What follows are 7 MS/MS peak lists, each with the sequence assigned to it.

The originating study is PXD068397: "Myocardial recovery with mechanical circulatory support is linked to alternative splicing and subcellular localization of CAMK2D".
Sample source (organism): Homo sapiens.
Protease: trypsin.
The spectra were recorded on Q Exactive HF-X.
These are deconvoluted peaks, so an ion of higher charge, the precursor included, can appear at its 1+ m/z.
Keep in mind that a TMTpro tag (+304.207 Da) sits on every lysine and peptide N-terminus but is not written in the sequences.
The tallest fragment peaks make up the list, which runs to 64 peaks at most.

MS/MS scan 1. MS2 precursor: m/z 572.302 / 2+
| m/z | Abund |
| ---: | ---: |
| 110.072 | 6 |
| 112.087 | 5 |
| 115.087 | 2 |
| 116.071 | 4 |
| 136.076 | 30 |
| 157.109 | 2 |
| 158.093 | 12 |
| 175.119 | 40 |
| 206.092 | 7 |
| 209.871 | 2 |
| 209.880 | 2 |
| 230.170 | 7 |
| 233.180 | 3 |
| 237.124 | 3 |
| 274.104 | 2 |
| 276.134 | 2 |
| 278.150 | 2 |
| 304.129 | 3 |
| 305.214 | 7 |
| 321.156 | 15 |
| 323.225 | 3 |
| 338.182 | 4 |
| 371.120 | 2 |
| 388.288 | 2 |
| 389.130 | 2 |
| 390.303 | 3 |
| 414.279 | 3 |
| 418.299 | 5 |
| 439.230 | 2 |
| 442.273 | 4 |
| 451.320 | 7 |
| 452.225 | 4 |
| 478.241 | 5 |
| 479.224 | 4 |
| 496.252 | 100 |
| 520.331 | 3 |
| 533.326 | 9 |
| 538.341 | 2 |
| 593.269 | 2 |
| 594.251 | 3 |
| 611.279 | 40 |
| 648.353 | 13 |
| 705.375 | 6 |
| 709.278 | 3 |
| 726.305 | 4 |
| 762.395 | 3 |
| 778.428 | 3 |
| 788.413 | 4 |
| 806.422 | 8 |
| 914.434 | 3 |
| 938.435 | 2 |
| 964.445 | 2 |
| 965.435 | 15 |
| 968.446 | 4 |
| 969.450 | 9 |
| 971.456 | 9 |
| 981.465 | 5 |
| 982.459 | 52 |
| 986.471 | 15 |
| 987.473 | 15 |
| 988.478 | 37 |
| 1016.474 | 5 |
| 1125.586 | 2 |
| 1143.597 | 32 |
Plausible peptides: {"LDDGTYR": 0.99}
Chemical formula: C43[13C]7H79N11[15N]2O17 | Matched intensity: 59% | Bonds covered: 6 of 6 | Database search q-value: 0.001
Marked peaks: 112.087 [imm. R-NH3], 136.076 [imm. Y], 157.109 [y1-H2O], 158.093 [y1-NH3], 175.119 [y1], 274.104 [internal DGT], 305.214 [cleaved tag], 321.156 [y2-NH3], 338.182 [y2], 389.130 [internal DDGT], 390.303 [a1], 418.299 [b1], 439.230 [y3], 478.241 [y4-H2O], 479.224 [y4-NH3], 496.252 [y4], 533.326 [b2], 593.269 [y5-H2O], 594.251 [y5-NH3], 611.279 [y5], 648.353 [b3], 705.375 [b4], 709.278 [y6-NH3], 726.305 [y6], 778.428 [a5], 788.413 [b5-H2O], 806.422 [b5], 1143.597 [precursor]

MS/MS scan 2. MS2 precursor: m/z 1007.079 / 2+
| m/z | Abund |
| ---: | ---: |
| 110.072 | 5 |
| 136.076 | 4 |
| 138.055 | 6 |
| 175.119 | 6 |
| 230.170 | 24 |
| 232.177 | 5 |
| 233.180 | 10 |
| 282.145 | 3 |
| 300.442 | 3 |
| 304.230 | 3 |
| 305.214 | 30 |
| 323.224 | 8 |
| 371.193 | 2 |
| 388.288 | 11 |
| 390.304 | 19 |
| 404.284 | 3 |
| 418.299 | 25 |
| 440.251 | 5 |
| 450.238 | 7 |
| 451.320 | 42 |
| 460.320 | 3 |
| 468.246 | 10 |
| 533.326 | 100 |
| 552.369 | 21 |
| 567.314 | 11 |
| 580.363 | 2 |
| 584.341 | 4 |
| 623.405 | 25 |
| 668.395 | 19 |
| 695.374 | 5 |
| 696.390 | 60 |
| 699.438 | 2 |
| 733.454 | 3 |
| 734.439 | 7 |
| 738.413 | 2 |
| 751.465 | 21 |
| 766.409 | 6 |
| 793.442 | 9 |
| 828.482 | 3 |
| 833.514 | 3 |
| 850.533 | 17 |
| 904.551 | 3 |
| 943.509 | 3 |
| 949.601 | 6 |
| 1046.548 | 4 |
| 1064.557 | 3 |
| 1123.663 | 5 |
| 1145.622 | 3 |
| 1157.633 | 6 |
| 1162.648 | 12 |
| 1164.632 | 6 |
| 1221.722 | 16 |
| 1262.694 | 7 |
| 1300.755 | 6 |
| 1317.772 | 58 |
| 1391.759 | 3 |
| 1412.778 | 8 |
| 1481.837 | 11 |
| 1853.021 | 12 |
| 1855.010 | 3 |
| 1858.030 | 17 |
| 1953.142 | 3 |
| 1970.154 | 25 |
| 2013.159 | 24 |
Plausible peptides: {"IDYPPSSVVQATK": 0.99}
Chemical formula: C79[13C]14H151N17[15N]4O27 | Matched intensity: 69% | Bonds covered: 11 of 12 | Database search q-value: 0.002
Marked peaks: 136.076 [imm. Y], 282.145 [internal PPS], 305.214 [cleaved tag], 371.193 [internal PSSV], 390.304 [a1], 418.299 [b1], 451.320 [y1], 468.246 [internal PPSSV], 533.326 [b2], 552.369 [y2], 567.314 [internal PPSSVV], 623.405 [y3], 668.395 [a3], 696.390 [b3], 733.454 [y4-H2O], 734.439 [y4-NH3], 751.465 [y4], 793.442 [b4], 833.514 [y5-NH3], 850.533 [y5], 949.601 [y6], 1046.548 [b7-H2O], 1064.557 [b7], 1123.663 [y8], 1145.622 [b8-H2O], 1262.694 [b9], 1300.755 [y10-NH3], 1317.772 [y10], 2013.159 [precursor]

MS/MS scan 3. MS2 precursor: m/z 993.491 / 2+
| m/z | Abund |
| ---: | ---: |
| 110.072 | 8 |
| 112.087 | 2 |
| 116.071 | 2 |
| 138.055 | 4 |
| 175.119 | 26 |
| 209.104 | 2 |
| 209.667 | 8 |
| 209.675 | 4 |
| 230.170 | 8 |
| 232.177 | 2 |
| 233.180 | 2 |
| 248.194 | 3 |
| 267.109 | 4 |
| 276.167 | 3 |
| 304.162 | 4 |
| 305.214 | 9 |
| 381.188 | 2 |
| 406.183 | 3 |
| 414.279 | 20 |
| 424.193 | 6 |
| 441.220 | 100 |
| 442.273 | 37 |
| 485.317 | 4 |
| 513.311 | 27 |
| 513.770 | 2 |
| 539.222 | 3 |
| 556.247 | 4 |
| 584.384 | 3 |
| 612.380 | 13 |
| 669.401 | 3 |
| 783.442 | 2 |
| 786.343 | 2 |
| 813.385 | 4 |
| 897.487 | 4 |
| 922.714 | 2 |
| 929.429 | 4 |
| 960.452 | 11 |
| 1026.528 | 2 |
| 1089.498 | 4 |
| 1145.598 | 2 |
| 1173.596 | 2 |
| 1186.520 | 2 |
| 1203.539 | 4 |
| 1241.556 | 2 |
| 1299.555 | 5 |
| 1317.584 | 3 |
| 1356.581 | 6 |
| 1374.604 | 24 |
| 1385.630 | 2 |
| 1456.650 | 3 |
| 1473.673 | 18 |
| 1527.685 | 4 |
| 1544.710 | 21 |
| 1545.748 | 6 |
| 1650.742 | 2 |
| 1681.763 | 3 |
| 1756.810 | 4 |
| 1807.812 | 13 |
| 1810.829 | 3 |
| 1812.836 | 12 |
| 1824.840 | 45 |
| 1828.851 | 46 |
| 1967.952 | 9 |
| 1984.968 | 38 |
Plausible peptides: {"HAVGNNEFGTVDHER": 0.99}
Chemical formula: C78[13C]7H129N25[15N]2O28 | Matched intensity: 62% | Bonds covered: 12 of 14 | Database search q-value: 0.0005
Marked peaks: 110.072 [imm. H], 112.087 [imm. R-NH3], 175.119 [y1], 267.109 [internal HE], 304.162 [y2], 305.214 [cleaved tag], 414.279 [a1], 424.193 [y3-NH3], 441.220 [y3], 442.273 [b1], 485.317 [a2], 513.311 [b2], 513.770 [b7 2+], 539.222 [y4-NH3], 556.247 [y4], 584.384 [a3], 612.380 [b3], 669.401 [b4], 783.442 [b5], 813.385 [y7], 897.487 [b6], 960.452 [y8], 1026.528 [b7], 1089.498 [y9], 1145.598 [a8], 1173.596 [b8], 1186.520 [y10-NH3], 1203.539 [y10], 1317.584 [y11], 1356.581 [y12-H2O], 1374.604 [y12], 1456.650 [y13-NH3], 1473.673 [y13], 1527.685 [y14-NH3], 1544.710 [y14]

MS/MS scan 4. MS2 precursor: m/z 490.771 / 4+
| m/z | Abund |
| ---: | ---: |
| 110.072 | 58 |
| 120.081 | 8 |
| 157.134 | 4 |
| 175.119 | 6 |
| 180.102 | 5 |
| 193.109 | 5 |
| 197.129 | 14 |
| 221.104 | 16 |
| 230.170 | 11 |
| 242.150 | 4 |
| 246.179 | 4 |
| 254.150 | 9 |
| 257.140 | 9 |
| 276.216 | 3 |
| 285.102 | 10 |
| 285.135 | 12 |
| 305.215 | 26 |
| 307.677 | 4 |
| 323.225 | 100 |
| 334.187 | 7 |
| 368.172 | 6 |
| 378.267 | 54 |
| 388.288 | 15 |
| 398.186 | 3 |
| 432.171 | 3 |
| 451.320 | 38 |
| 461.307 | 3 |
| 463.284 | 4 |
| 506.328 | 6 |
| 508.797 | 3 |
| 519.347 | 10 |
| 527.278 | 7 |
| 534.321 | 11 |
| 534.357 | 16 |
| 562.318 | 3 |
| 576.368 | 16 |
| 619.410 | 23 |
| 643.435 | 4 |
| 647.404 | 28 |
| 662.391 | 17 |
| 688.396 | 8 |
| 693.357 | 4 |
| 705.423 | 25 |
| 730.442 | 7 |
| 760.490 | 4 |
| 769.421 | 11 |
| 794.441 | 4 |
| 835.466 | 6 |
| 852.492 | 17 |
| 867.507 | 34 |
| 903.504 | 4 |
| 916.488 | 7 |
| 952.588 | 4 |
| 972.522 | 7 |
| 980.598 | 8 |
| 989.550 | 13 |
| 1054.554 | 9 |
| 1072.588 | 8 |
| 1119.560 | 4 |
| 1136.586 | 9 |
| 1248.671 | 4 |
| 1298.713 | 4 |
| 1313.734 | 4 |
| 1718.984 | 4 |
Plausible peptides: {"LTGAIM(ox)HFGNM(ox)K": 0.98}
Chemical formula: C74[13C]14H144N18[15N]4O23S2 | Matched intensity: 42% | Bonds covered: 9 of 11 | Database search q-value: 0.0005
Marked peaks: 110.072 [imm. H], 120.081 [imm. F], 242.150 [internal GAI], 305.215 [cleaved tag], 398.186 [internal IM(ox)H], 432.171 [internal M(ox)HF], 451.320 [y1], 519.347 [b2], 527.278 [y6 2+], 534.357 [y2-CH4SO], 576.368 [b3], 619.410 [a4], 647.404 [b4], 705.423 [y4-CH4SO], 760.490 [b5], 769.421 [y4], 852.492 [y5-CH4SO], 916.488 [y5], 989.550 [y6-CH4SO], 1136.586 [y7-CH4SO], 1248.671 [b9], 1298.713 [b10-CH4SO]

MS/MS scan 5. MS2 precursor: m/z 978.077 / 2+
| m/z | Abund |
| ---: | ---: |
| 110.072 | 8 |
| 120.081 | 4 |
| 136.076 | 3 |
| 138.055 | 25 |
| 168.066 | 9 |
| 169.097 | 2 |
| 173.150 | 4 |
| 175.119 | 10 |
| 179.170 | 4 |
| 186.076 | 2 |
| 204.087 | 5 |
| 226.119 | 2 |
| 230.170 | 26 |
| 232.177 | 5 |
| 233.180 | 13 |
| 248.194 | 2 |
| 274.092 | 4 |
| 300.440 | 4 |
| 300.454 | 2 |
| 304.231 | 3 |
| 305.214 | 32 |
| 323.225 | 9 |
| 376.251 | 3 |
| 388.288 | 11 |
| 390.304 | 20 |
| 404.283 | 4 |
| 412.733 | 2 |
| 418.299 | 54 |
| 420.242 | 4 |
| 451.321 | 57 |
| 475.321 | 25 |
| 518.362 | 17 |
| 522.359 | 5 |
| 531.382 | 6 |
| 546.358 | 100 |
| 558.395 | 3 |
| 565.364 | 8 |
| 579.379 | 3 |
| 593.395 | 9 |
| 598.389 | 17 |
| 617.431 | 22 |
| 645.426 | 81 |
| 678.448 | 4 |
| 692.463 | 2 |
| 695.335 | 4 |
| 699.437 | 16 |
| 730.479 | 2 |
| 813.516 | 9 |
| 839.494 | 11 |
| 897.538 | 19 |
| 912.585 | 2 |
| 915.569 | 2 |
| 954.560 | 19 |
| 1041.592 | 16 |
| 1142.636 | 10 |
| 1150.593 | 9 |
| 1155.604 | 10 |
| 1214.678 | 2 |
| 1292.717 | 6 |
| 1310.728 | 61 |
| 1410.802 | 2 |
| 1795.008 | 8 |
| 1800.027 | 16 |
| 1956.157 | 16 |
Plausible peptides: {"LGAVPATSGPTTFK": 0.99}
Chemical formula: C77[13C]14H149N17[15N]4O25 | Matched intensity: 67% | Bonds covered: 11 of 13 | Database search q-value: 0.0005
Marked peaks: 120.081 [imm. F], 169.097 [internal PA], 305.214 [cleaved tag], 390.304 [a1], 418.299 [b1], 451.321 [y1], 475.321 [b2], 518.362 [a3], 546.358 [b3], 598.389 [y2], 617.431 [a4], 645.426 [b4], 699.437 [y3], 813.516 [b6], 897.538 [y5], 954.560 [y6], 1041.592 [y7], 1142.636 [y8], 1292.717 [y10-H2O], 1310.728 [y10]

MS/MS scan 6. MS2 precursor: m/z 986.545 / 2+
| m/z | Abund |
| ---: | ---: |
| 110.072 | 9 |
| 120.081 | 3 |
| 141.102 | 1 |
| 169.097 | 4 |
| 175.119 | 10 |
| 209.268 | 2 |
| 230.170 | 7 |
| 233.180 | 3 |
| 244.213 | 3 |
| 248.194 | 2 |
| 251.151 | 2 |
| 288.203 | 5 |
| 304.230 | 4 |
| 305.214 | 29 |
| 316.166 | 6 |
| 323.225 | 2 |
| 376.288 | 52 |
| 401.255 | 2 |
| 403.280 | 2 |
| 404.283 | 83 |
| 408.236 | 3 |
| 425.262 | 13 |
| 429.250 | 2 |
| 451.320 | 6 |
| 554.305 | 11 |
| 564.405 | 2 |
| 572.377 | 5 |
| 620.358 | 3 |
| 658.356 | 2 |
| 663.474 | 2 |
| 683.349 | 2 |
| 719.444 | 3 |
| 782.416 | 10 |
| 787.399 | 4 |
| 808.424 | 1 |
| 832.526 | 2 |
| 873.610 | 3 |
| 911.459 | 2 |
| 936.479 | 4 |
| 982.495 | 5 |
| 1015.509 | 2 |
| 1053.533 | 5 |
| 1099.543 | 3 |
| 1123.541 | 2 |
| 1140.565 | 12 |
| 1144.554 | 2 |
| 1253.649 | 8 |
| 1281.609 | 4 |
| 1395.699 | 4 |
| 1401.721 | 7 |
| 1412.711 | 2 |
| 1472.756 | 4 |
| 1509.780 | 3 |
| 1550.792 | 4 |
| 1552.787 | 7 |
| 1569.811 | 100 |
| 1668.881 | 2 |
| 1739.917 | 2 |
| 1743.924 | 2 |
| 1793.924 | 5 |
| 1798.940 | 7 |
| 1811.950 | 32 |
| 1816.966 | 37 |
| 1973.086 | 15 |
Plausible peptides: {"VPAFLSAAEVEEHLR": 0.99}
Chemical formula: C83[13C]7H143N21[15N]2O26 | Matched intensity: 50% | Bonds covered: 13 of 14 | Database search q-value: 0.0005
Marked peaks: 110.072 [imm. H], 120.081 [imm. F], 141.102 [internal PA-CO], 169.097 [internal PA], 175.119 [y1], 251.151 [internal HL], 288.203 [y2], 305.214 [cleaved tag], 316.166 [internal PAF], 376.288 [a1], 404.283 [b1], 408.236 [y3-NH3], 425.262 [y3], 429.250 [internal PAFL], 554.305 [y4], 572.377 [b3], 683.349 [y5], 719.444 [b4], 782.416 [y6], 832.526 [b5], 911.459 [y7], 982.495 [y8], 1053.533 [y9], 1123.541 [y10-NH3], 1140.565 [y10], 1253.649 [y11], 1550.792 [y14-H2O]

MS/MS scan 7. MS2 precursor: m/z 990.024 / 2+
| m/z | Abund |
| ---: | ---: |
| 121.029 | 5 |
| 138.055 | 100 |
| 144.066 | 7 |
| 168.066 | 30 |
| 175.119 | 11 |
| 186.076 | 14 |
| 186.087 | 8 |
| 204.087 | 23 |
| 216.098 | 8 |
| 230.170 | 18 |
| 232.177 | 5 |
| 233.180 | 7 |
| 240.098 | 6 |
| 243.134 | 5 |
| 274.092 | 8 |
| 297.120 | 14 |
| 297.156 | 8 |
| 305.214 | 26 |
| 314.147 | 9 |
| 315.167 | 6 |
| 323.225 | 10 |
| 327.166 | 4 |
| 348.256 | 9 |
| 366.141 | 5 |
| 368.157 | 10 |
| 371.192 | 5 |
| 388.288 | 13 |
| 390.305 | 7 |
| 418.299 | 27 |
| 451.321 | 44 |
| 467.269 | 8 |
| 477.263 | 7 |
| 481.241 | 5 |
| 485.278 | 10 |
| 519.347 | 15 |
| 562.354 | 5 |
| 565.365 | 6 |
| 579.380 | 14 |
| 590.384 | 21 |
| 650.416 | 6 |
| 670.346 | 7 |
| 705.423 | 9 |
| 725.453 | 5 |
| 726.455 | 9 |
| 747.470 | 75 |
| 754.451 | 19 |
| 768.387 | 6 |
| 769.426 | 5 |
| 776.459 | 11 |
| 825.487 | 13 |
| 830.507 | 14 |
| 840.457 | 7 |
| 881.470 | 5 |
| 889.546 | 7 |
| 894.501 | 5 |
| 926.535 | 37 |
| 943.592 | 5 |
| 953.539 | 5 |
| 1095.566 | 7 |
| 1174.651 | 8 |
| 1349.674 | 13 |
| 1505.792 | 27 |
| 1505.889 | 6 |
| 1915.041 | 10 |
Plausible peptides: {"GDQYIVDM(ox)ANTK": 0.90}
Chemical formula: C73[13C]14H141N17[15N]4O28S | Matched intensity: 11% | Bonds covered: 5 of 11 | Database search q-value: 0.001
Marked peaks: 305.214 [cleaved tag], 451.321 [y1], 477.263 [b2], 768.387 [b4], 881.470 [b5], 1095.566 [b7]